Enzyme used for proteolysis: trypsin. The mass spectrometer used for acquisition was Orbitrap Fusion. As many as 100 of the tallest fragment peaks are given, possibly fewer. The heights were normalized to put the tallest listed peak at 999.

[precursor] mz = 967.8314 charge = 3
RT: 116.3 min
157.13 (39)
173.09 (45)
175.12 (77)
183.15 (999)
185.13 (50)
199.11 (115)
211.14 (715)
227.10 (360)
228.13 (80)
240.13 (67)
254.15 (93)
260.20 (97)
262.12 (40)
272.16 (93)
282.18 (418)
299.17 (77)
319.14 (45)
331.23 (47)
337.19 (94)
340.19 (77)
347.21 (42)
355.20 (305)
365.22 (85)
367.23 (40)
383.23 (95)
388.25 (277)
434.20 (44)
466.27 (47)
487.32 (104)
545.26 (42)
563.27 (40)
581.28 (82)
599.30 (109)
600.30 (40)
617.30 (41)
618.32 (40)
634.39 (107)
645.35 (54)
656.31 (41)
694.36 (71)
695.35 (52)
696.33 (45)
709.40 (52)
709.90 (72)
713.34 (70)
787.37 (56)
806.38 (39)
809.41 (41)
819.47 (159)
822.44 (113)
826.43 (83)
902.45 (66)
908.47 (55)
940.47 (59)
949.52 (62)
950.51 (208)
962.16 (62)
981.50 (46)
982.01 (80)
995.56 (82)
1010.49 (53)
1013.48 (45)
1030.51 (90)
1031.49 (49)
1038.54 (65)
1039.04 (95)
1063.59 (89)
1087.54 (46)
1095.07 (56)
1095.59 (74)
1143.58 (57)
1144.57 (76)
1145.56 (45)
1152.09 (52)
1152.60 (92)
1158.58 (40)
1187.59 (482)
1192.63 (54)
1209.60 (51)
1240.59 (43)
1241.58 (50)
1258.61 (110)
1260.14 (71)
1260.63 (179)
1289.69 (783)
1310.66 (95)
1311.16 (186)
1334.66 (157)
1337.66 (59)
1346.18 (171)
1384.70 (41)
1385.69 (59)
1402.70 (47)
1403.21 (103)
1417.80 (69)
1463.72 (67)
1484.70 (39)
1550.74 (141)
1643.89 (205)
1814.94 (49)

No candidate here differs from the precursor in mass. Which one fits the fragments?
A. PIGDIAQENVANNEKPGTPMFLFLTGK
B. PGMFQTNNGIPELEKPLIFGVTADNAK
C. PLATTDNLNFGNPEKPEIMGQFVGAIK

C fits best. Counting the matched b and y ions gives 4 for A, 3 for B and 36 for C.

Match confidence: 0.99
Ions assigned: 157.13 internal LA-28, 173.09 internal AT, 183.15 a2, 185.13 internal LA, 199.11 internal PE-28, 211.14 b2, 227.10 internal PE, 228.13 internal NL, 260.20 y2, 262.12 internal NF, 282.18 b3, 319.14 internal NFG, 331.23 y3, 337.19 internal PEK-18, 340.19 internal PEI, 355.20 internal PEK, 365.22 b4-18, 383.23 b4, 388.25 y4, 466.27 b5-18, 487.32 y5, 599.30 b6, 634.39 y6, 645.35 y12^2, 695.35 b7-18, 696.33 b7-17, 709.40 y13^2, 709.90 y13^2+i, 713.34 b7, 809.41 b8-17, 819.47 y8, 822.44 y15^2, 826.43 b8, 940.47 b9, 950.51 y9, 962.16 precursor-17^3, 981.50 y18^2, 982.01 y18^2+i, 1038.54 y19^2, 1039.04 y19^2+i, 1063.59 y10, 1087.54 b10, 1095.07 y20^2, 1143.58 y21-17^2, 1144.57 b11, 1152.09 y21^2, 1152.60 y21^2+i, 1192.63 y11, 1209.60 y22^2, 1240.59 b12-18, 1241.58 b12-17, 1258.61 b12, 1260.14 y23^2, 1260.63 y23^2+i, 1289.69 y12, 1310.66 y24^2, 1311.16 y24^2+i, 1337.66 b13-18, 1346.18 y25^2, 1402.70 y26^2, 1403.21 y26^2+i, 1417.80 y13, 1484.70 b14, 1643.89 y15, 1814.94 y17